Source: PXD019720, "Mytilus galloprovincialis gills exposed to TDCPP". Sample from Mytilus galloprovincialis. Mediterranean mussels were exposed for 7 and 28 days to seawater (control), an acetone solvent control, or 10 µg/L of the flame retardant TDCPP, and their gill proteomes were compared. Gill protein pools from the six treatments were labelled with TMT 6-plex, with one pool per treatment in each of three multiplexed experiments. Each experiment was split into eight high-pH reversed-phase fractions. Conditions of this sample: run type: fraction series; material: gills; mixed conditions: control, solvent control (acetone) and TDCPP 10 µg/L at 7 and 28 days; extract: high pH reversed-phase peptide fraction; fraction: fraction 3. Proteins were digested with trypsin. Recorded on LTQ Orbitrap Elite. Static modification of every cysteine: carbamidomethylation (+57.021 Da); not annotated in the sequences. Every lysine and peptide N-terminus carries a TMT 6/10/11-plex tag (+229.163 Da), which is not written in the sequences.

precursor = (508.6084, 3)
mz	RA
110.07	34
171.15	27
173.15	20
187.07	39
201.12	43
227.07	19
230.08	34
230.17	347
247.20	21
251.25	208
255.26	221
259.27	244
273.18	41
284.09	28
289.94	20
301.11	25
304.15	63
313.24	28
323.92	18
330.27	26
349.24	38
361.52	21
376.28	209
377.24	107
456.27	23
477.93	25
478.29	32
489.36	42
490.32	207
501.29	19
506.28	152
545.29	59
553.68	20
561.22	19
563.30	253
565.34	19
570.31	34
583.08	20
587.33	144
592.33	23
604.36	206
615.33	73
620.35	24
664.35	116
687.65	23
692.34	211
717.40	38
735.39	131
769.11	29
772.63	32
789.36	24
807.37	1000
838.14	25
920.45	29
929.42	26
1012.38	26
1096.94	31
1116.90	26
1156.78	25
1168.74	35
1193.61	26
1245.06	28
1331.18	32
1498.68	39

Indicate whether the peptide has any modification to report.
None.

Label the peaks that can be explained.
{"376.28": "y1", "490.32": "y2", "604.36": "y3", "377.24": "b1", "506.28": "b2", "563.30": "b3", "692.34": "b4", "807.37": "b5", "920.45": "b6", "587.33": "y3-NH3", "545.29": "b3-H2O", "789.36": "b5-H2O", "349.24": "a1", "478.29": "a2", "664.35": "a4", "187.07": "int. EG", "230.17": "intact tag"}

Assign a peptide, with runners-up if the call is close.
FEGEDLNNK - high, 99%

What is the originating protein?
RIB43A-like with coiled-coils protein 2 (MGAL_10B031858, A0A8B6FBZ7), residues 142 to 150.

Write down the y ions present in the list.
y1, y2 and y3.

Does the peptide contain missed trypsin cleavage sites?
The peptide contains none.

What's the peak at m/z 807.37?
The ion b5 accounts for m/z 807.37: the first 5 residues (FEGED), charge 1+.